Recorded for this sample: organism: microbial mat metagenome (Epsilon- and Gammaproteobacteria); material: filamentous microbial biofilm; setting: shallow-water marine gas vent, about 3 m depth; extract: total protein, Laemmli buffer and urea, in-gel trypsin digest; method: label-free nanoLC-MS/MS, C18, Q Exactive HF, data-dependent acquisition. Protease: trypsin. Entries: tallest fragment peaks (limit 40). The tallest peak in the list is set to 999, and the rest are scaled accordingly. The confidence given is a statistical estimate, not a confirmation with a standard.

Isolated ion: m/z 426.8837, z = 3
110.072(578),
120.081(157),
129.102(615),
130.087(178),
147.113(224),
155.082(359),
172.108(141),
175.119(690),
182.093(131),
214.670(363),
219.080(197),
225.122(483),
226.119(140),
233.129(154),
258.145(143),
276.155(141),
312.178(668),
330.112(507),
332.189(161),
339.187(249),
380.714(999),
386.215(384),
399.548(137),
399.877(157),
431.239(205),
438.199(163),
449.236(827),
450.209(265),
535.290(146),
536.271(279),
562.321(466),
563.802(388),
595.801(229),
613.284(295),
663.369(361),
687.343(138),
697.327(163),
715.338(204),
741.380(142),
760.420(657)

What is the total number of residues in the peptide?
The peptide is 11 residues long.

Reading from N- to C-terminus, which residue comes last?
Arginine, symbol R.

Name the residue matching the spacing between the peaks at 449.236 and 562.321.
The separation is 113.085, consistent with leucine or isoleucine (L/I) at residue mass 113.084.

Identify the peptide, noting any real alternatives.
QAM[Oxidation]ATPTLHHR (confidence 99%)

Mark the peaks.
380.714: y6²⁺, 449.236: y3, 175.119: y1, 312.178: y2, 760.420: y6, 110.072: imm(H), 330.112: b3-NH3, 225.122: y3²⁺, 562.321: y4, 663.369: y5, 431.239: y7²⁺, 219.080: int. AM[Oxidation], 332.189: y5²⁺, 172.108: a2, 182.093: b2-H2O

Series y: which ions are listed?
y1, y2, y3, y4, y5, y6 and y7.

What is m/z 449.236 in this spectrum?
m/z 449.236 = y3; the last 3 residues (HHR), charge 1+.

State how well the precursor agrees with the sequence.
Taking 426.8839 as the calculated m/z, the error equals -0.5 ppm.